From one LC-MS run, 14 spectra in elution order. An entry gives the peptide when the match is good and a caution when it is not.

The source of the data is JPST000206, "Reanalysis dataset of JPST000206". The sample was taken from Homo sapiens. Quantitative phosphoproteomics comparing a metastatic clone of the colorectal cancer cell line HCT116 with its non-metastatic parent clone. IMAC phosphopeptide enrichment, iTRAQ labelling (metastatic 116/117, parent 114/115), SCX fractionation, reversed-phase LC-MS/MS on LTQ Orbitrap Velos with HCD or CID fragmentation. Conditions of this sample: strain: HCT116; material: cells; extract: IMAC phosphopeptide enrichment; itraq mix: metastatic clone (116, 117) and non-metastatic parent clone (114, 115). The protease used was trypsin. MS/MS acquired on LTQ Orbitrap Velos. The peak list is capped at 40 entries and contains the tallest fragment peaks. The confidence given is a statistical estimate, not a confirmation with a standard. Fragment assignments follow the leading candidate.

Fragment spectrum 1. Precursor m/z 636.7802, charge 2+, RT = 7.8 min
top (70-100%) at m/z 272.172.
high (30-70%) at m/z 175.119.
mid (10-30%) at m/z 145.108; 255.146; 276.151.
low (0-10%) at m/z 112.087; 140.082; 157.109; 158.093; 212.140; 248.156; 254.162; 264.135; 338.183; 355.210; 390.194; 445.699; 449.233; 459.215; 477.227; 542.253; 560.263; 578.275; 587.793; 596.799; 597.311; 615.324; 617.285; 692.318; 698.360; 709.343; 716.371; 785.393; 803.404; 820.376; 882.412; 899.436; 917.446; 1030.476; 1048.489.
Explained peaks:
y1: 175.119
y2: 272.172
b1: 276.151
b2: 390.194
b3: 477.227
b4: 578.275
b6: 692.318
b7: 820.376
y1-H2O: 157.109
y1-NH3: 158.093
y2-H2O: 254.162
y2-NH3: 255.146
y3-H3PO4: 355.210
y6-H3PO4: 597.311
y7-H3PO4: 698.360
y8-H3PO4: 785.393
y9-H3PO4: 899.436
b3-H2O: 459.215
b4-H2O: 560.263
b5-H2O: 617.285
a1: 248.156
a3: 449.233
precursor-H3PO4²⁺: 587.793
immonium R-NH3: 112.087
cleaved tag: 145.108
Possible peptides:
1. [iTRAQ4plex]-MNSTGGQT[Phospho]PR [0.99]
Modifications: an iTRAQ 4-plex tag on the N-terminus and phosphorylation on T8 | Molecular formula: C44[13C]3H82N16[15N]O20PS | Precursor mass error: +0.6 ppm | Intensity explained: 84% | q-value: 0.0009 | Protein match: Protein IWS1 homolog (IWS1, Q96ST2) | Location: 718-727

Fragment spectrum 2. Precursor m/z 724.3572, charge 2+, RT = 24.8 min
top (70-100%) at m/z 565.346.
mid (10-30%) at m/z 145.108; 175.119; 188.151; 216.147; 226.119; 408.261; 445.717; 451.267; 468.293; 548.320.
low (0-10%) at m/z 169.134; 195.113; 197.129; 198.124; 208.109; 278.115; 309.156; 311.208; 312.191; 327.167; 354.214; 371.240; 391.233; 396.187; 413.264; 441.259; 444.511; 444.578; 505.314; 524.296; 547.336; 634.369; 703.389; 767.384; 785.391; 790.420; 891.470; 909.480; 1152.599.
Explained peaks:
y1: 175.119
y3: 371.240
y4: 468.293
y5: 565.346
b1: 216.147
b3: 441.259
y3-NH3: 354.214
y4-NH3: 451.267
y5-NH3: 548.320
y6-H3PO4: 634.369
y9-H3PO4: 909.480
b4-H2O: 524.296
b7-H3PO4: 785.391
a1: 188.151
a3: 413.264
internal PV-CO: 169.134
internal PP: 195.113
internal PV: 197.129
internal PQ-CO: 198.124
internal PQ: 226.119
internal PQT-H2O: 309.156
internal PQT: 327.167
internal PPPV: 391.233
cleaved tag: 145.108
Possible peptides:
1. [iTRAQ4plex]-APQTSSS[Phospho]PPPVR [0.85]
2. [iTRAQ4plex]-APQT[Phospho]SSSPPPVR [0.05]
The doubt is over which residue is modified.
Modifications: an iTRAQ 4-plex tag on the N-terminus and phosphorylation on S7 | Molecular formula: C56[13C]3H99N17[15N]O22P | Precursor mass error: +0.6 ppm | Intensity explained: 76% | Protein match: Serine/arginine repetitive matrix protein 1 (SRRM1, Q8IYB3) | Location: 690-701

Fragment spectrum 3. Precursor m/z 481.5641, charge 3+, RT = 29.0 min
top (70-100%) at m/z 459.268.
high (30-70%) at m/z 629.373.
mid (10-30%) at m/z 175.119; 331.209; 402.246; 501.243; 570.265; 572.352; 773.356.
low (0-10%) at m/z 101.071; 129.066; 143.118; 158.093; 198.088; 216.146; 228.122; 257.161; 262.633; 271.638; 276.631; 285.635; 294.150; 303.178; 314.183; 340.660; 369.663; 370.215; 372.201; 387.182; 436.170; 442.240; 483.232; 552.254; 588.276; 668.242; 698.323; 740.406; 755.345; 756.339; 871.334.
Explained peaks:
y1: 175.119
y3: 331.209
y4: 402.246
y5: 459.268
y6: 572.352
y7: 629.373
b1: 216.146
b2: 303.178
b7: 871.334
y1-NH3: 158.093
y2-NH3: 257.161
y3-NH3: 314.183
y5-NH3: 442.240
y8-NH3: 740.406
b3-H3PO4: 372.201
b4-H3PO4: 501.243
b5-H3PO4: 588.276
b5-H2O: 668.242
b7-H3PO4: 773.356
internal GA: 129.066
immonium Q: 101.071
Possible peptides:
1. [iTRAQ4plex]-ASS[Phospho]ESQGLGAGVR [0.90]
Modifications: an iTRAQ 4-plex tag on the N-terminus and phosphorylation on S3 | Molecular formula: C52[13C]3H96N18[15N]O24P | Precursor mass error: +1.4 ppm | Intensity explained: 74% | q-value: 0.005

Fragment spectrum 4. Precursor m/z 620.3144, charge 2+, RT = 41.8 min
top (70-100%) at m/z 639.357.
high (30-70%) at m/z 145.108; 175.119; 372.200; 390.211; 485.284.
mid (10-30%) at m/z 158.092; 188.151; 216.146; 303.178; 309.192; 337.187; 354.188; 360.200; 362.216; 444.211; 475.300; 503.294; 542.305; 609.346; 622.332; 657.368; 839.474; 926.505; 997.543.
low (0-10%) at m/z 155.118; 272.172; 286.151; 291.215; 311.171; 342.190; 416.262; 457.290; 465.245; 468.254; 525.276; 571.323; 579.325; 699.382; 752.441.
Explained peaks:
y1: 175.119
y3: 416.262
b1: 216.146
b2: 303.178
b3: 390.211
b4: 503.294
b6: 657.368
y1-NH3: 158.092
y2-NH3: 286.151
y5-H3PO4: 542.305
y7-H3PO4: 752.441
y9-H3PO4: 926.505
b3-H2O: 372.200
b4-H2O: 485.284
b6-H2O: 639.357
b8-H3PO4: 839.474
a1: 188.151
a3: 362.216
a4: 475.300
precursor-H3PO4²⁺: 571.323
cleaved tag: 145.108
Possible peptides:
1. [iTRAQ4plex]-ASSLPGS[Phospho]LQR [0.99]
Modifications: an iTRAQ 4-plex tag on the N-terminus and phosphorylation on S7 | Molecular formula: C46[13C]3H87N15[15N]O19P | Precursor mass error: +0.0 ppm | Intensity explained: 75% | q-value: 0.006 | Protein match: CLIP-associating protein 2 (CLASP2, O75122) | Location: 358-367

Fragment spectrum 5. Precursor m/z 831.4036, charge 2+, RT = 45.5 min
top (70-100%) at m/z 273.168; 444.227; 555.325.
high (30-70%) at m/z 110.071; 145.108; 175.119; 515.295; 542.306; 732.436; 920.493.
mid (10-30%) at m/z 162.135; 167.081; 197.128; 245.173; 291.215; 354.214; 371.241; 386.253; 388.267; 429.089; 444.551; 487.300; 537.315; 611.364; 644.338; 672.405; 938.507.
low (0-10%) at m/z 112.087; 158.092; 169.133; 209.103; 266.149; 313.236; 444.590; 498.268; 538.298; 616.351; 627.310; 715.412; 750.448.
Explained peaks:
y1: 175.119
y3: 371.241
y5: 555.325
b1: 273.168
b2: 386.253
b3: 515.295
b4: 644.338
y1-NH3: 158.092
y3-NH3: 354.214
y5-H2O: 537.315
y5-NH3: 538.298
y10-H3PO4: 920.493
b3-NH3: 498.268
b4-NH3: 627.310
a1: 245.173
a3: 487.300
a4: 616.351
internal PV-CO: 169.133
internal PV: 197.128
immonium R-NH3: 112.087
cleaved tag: 145.108
Possible peptides:
1. [iTRAQ4plex]-QLEEPGAGT[Phospho]PSPVR [0.98]
Modifications: an iTRAQ 4-plex tag on the N-terminus and phosphorylation on T9 | Molecular formula: C65[13C]3H113N19[15N]O26P | Precursor mass error: -1.0 ppm | Intensity explained: 57% | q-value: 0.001

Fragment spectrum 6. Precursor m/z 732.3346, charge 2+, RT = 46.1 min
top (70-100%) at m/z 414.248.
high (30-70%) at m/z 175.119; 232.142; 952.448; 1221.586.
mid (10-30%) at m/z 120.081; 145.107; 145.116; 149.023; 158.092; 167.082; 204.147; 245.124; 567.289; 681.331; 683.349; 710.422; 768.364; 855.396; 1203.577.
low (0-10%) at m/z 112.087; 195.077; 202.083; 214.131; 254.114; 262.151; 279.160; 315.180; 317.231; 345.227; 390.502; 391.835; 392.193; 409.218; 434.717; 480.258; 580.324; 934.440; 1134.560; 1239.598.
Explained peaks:
y1: 175.119
y2: 262.151
y3: 409.218
y4: 480.258
y5: 567.289
y6: 681.331
y7: 768.364
y8: 855.396
y9: 952.448
b1: 232.142
b2: 345.227
y1-NH3: 158.092
y2-NH3: 245.124
y3-NH3: 392.193
y9-H2O: 934.440
y11-H3PO4: 1134.560
b3-H3PO4: 414.248
a1: 204.147
a2: 317.231
precursor-H3PO4²⁺: 683.349
internal SN: 202.083
immonium R-NH3: 112.087
immonium F: 120.081
cleaved tag: 145.107
Possible peptides:
1. [iTRAQ4plex]-SLS[Phospho]PSSNSAFSR [0.99]
Modifications: an iTRAQ 4-plex tag on the N-terminus and phosphorylation on S3 | Molecular formula: C55[13C]3H95N17[15N]O24P | Precursor mass error: -2.0 ppm | Intensity explained: 74% | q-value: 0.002 | Protein match: Junctional cadherin 5-associated protein (JCAD, Q9P266) | Location: 755-766

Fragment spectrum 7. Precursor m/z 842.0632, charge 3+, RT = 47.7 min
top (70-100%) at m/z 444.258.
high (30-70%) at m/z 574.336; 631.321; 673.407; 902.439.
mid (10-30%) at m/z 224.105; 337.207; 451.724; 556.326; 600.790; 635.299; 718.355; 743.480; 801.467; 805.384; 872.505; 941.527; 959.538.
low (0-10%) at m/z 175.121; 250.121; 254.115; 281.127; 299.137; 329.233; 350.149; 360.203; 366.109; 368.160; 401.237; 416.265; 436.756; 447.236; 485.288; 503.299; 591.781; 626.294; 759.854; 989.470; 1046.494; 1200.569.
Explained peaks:
y1: 175.121
y3: 360.203
y4: 447.236
y6: 631.321
y7: 718.355
y8: 805.384
y9: 902.439
y9²⁺: 451.724
y10: 989.470
y11: 1046.494
y13: 1200.569
y13²⁺: 600.790
b2: 329.233
b3: 416.265
b4: 503.299
b5: 574.336
b6: 673.407
b7: 801.467
b8: 872.505
b9: 959.538
y13-H2O²⁺: 591.781
y14-H3PO4²⁺: 635.299
b4-H2O: 485.288
b5-H2O: 556.326
b9-H2O: 941.527
internal PGGS: 299.137
internal PTS[Phospho]: 366.109
Possible peptides:
1. [iTRAQ4plex]-ALSSAVQASPTS[Phospho]PGGSPSSPSSGQR [0.90]
2. [iTRAQ4plex]-ALSSAVQASPT[Phospho]SPGGSPSSPSSGQR [0.05]
The doubt is over which residue is modified.
Modifications: an iTRAQ 4-plex tag on the N-terminus and phosphorylation on S12 | Molecular formula: C97[13C]3H167N31[15N]O42P | Precursor mass error: -1.8 ppm | Intensity explained: 68% | Protein match: Histone-lysine N-methyltransferase 2A (KMT2A, Q03164) | Location: 3500-3524

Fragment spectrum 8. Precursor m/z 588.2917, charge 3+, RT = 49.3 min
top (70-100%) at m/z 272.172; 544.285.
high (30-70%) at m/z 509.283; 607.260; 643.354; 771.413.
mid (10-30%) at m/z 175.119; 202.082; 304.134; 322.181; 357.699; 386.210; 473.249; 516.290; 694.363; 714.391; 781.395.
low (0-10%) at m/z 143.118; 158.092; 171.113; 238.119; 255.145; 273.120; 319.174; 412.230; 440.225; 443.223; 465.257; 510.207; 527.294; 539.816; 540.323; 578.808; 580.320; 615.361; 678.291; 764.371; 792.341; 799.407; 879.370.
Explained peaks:
y1: 175.119
y2: 272.172
y4: 510.207
y5: 607.260
y5²⁺: 304.134
y6: 678.291
y7: 792.341
y8: 879.370
b2: 319.174
b4: 473.249
b5: 544.285
b6: 643.354
b7: 714.391
b8: 771.413
y1-NH3: 158.092
y2-NH3: 255.145
y4-H3PO4: 412.230
y5-H3PO4: 509.283
y6-H3PO4: 580.320
y7-H3PO4: 694.363
y8-H3PO4: 781.395
a5: 516.290
a6: 615.361
internal AV-CO: 143.118
internal AV: 171.113
internal SN: 202.082
internal SNA: 273.120
internal LSNA: 386.210
Possible peptides:
1. [iTRAQ4plex]-SSPGAVAGLSNAPGT[Phospho]PR [0.99]
Modifications: an iTRAQ 4-plex tag on the N-terminus and phosphorylation on T15 | Molecular formula: C68[13C]3H120N22[15N]O27P | Precursor mass error: +0.0 ppm | Intensity explained: 87% | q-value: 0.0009 | Protein match: Single-stranded DNA-binding protein 4 (SSBP4, Q9BWG4) | Location: 341-357

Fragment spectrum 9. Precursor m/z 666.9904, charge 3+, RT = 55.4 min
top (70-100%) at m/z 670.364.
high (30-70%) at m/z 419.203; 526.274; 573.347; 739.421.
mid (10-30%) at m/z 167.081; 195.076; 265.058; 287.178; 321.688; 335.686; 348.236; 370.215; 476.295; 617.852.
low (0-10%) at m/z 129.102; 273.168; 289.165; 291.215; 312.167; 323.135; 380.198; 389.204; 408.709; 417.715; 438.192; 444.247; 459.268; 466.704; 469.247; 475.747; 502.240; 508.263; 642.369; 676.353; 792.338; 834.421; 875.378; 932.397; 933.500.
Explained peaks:
y1: 291.215
y2: 348.236
y3: 476.295
y4: 573.347
y4²⁺: 287.178
y6²⁺: 419.203
y7²⁺: 475.747
b2: 273.168
b7: 792.338
y3-NH3: 459.268
y5-H3PO4: 642.369
y5-H3PO4²⁺: 321.688
y6-H3PO4: 739.421
b5-H3PO4: 526.274
b8-H2O: 875.378
b9-H2O: 932.397
internal S[Phospho]P: 265.058
Possible peptides:
1. [iTRAQ4plex]-GAPSS[Phospho]PATGVLPS[Phospho]PQGK[iTRAQ4plex] [0.70]
2. [iTRAQ4plex]-GAPS[Phospho]SPATGVLPS[Phospho]PQGK[iTRAQ4plex] [0.25]
The doubt is over which residue is modified.
Protein match: Nucleoporin NUP188 (NUP188, Q5SRE5) | Location: 1705-1721

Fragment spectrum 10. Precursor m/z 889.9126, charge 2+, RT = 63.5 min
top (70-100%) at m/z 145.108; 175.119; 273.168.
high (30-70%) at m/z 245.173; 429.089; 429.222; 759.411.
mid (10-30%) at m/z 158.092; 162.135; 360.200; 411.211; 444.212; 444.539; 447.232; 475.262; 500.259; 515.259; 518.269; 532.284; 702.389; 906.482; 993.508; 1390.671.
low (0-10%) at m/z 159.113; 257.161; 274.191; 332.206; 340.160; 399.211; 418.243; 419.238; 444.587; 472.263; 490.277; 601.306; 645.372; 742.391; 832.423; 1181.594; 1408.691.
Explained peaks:
y1: 175.119
y2: 274.191
y4: 418.243
y5: 475.262
y6: 532.284
y7: 645.372
y8: 702.389
y9: 759.411
y10: 906.482
y11: 993.508
b1: 273.168
b2: 360.200
b3: 447.232
b4: 518.269
y1-NH3: 158.092
y2-NH3: 257.161
y6-NH3: 515.259
y9-NH3: 742.391
y16-H3PO4: 1408.691
b3-H2O: 429.222
b4-H2O: 500.259
b5-H2O: 601.306
a1: 245.173
a2: 332.206
a3: 419.238
a4: 490.277
cleaved tag: 145.108
Possible peptides:
1. [iTRAQ4plex]-QSSATS[Phospho]SFGGLGGGSVR [0.50]
2. [iTRAQ4plex]-QSSAT[Phospho]SSFGGLGGGSVR [0.35]
3. [iTRAQ4plex]-QSS[Phospho]ATSSFGGLGGGSVR [0.10]
The doubt is over which residue is modified.
Protein match: Keratin, type I cytoskeletal 19 (KRT19, P08727) | Location: 8-24

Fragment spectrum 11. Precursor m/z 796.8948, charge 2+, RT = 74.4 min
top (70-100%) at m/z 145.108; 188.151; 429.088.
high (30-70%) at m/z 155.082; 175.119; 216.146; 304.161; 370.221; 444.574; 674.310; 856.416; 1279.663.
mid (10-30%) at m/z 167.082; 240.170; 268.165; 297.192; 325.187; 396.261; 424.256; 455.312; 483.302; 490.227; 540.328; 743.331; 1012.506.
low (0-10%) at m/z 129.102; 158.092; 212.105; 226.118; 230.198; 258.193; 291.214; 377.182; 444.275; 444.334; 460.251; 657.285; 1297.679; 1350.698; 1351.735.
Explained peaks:
y1: 175.119
y2: 304.161
y4: 490.227
y6: 674.310
b1: 216.146
b3: 370.221
b4: 483.302
b5: 540.328
y1-NH3: 158.092
y6-NH3: 657.285
y7-H3PO4: 743.331
y8-H3PO4: 856.416
y10-H3PO4: 1012.506
y13-H3PO4: 1279.663
a1: 188.151
a4: 455.312
internal PG: 155.082
internal PGL: 268.165
internal PGLG: 325.187
internal PGLGV: 424.256
cleaved tag: 145.108
Possible peptides:
1. [iTRAQ4plex]-APGLGVLS[Phospho]PSGEER [0.99]
Modifications: an iTRAQ 4-plex tag on the N-terminus and phosphorylation on S8 | Molecular formula: C62[13C]3H110N18[15N]O25P | Precursor mass error: +1.4 ppm | Intensity explained: 71% | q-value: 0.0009 | Protein match: Myosin light chain kinase, smooth muscle (MYLK, Q15746) | Location: 358-371

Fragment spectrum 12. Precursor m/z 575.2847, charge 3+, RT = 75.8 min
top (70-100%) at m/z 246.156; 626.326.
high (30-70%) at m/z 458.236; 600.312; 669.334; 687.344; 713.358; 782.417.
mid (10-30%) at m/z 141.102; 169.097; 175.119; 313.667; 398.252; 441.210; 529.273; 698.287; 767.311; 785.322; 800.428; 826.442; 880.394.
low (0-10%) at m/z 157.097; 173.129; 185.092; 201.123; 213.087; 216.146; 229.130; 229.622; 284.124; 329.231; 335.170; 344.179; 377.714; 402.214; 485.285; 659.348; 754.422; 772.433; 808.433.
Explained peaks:
y1: 175.119
y2: 246.156
y4: 458.236
y4²⁺: 229.622
y5: 529.273
y6: 626.326
y6²⁺: 313.667
y7: 713.358
y8: 826.442
b1: 216.146
b2: 329.231
b5: 698.287
b6: 785.322
y2-NH3: 229.130
y4-NH3: 441.210
y8-H2O: 808.433
b3-H3PO4: 398.252
b4-H3PO4: 485.285
b5-H3PO4: 600.312
b6-H3PO4: 687.344
b6-H2O: 767.311
b7-H3PO4: 800.428
b7-H2O: 880.394
internal PA-CO: 141.102
internal SP-CO: 157.097
internal PA: 169.097
internal SI-CO: 173.129
internal SP: 185.092
internal SI: 201.123
internal PD: 213.087
internal APD: 284.124
Possible peptides:
1. [iTRAQ4plex]-ALS[Phospho]SDSILSPAPDAR [0.80]
2. [iTRAQ4plex]-ALSS[Phospho]DSILSPAPDAR [0.20]
The doubt is over which residue is modified.
Protein match: Mitotic interactor and substrate of PLK1 (MISP, Q8IVT2) | Location: 392-406

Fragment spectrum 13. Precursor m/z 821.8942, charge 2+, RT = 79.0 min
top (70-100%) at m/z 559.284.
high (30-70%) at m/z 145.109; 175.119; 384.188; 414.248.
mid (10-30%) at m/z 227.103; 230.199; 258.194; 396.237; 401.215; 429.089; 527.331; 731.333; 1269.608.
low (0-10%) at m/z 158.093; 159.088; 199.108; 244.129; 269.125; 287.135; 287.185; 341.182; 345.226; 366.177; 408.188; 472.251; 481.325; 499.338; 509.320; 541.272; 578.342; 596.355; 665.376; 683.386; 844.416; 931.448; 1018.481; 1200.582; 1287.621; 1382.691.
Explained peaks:
y1: 175.119
y3: 401.215
y4: 472.251
y5: 559.284
y7: 731.333
y8: 844.416
y9: 931.448
y10: 1018.481
b1: 258.194
b2: 345.226
y1-NH3: 158.093
y2-NH3: 287.135
y3-NH3: 384.188
y5-H2O: 541.272
y12-H3PO4: 1200.582
y13-H3PO4: 1287.621
b3-H3PO4: 414.248
b4-H3PO4: 527.331
a1: 230.199
internal PE-CO: 199.108
internal PE: 227.103
cleaved tag: 145.109
Possible peptides:
1. [iTRAQ4plex]-LSS[Phospho]LSSLGDSAPER [0.95]
Modifications: an iTRAQ 4-plex tag on the N-terminus and phosphorylation on S3 | Molecular formula: C62[13C]3H112N18[15N]O28P | Precursor mass error: +0.3 ppm | Intensity explained: 79% | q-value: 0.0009 | Protein match: Rho guanine nucleotide exchange factor 11 (ARHGEF11, O15085) | Location: 12-25

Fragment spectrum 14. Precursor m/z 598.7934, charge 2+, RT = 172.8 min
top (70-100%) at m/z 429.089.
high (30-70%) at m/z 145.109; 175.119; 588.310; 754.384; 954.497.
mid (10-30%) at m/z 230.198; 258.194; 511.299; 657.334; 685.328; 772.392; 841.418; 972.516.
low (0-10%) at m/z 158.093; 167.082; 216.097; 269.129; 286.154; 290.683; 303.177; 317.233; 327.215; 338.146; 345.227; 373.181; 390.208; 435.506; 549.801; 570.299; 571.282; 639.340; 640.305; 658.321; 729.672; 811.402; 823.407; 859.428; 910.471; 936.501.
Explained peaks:
y1: 175.119
y2: 303.177
y3: 390.208
y5: 588.310
b1: 258.194
b2: 345.227
y1-NH3: 158.093
y2-NH3: 286.154
y3-NH3: 373.181
y5-H2O: 570.299
y5-NH3: 571.282
y6-H3PO4: 657.334
y7-H3PO4: 754.384
y8-H3PO4: 841.418
b2-H2O: 327.215
b4-H3PO4: 511.299
a1: 230.198
a2: 317.233
precursor-H3PO4²⁺: 549.801
internal SQ: 216.097
cleaved tag: 145.109
Possible peptides:
1. [iTRAQ4plex]-LSPS[Phospho]PTSQR [0.95]
Modifications: an iTRAQ 4-plex tag on the N-terminus and phosphorylation on S4 | Molecular formula: C44[13C]3H82N14[15N]O19P | Precursor mass error: +0.2 ppm | Intensity explained: 59% | Protein match: Prelamin-A/C (LMNA, P02545) | Location: 389-397